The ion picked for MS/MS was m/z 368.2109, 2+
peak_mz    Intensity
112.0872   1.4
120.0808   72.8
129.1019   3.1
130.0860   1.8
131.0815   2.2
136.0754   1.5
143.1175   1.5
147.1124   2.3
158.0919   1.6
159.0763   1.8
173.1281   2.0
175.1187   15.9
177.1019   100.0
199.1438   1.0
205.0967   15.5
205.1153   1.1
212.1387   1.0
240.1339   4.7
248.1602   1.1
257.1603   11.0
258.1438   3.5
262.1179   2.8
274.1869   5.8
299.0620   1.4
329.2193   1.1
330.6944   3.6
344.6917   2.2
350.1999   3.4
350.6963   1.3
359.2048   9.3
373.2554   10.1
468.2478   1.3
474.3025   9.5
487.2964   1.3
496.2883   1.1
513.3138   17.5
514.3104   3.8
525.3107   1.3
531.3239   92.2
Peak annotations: 175.1187 (y1 +R), 274.1869 (y2 +V), 373.2554 (y3 +V), 474.3025 (y4 +T), 531.3239 (y5 +G), 205.0967 (b2 +GF), 262.1179 (b3 +G), 158.0919 (y1-NH3), 257.1603 (y2-NH3), 513.3138 (y5-H2O), 330.6944 (y6-H2O²⁺), 177.1019 (a2), 359.2048 (precursor-H2O²⁺), 131.0815 (internal GT-CO), 159.0763 (internal GT), 199.1438 (internal VV), 240.1339 (internal GTV-H2O), 258.1438 (internal GTV), 112.0872 (imm R-NH3), 120.0808 (imm F)
Best match: GFGTVVR
Match confidence: confident, 98%
Other candidates: none
Precursor error: -0.4 ppm
Explained intensity: 92%
Protein: Ribonuclease (AXG93_1027s1120, A0A176W327)
Observed mass: 734.407 Da

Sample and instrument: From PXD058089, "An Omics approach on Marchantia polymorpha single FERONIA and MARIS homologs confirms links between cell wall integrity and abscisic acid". The material is from Marchantia polymorpha. Sample details: run type: fraction series; material: thallus with rhizoids; pooled conditions: Tak-1, Tak-2, Mpfer-1, Mpmri-1; extract: strong cation exchange fractionation; fraction: SCX fraction 8. Digested with trypsin. Fragmentation was carried out by HCD, with Q Exactive Plus as the instrument.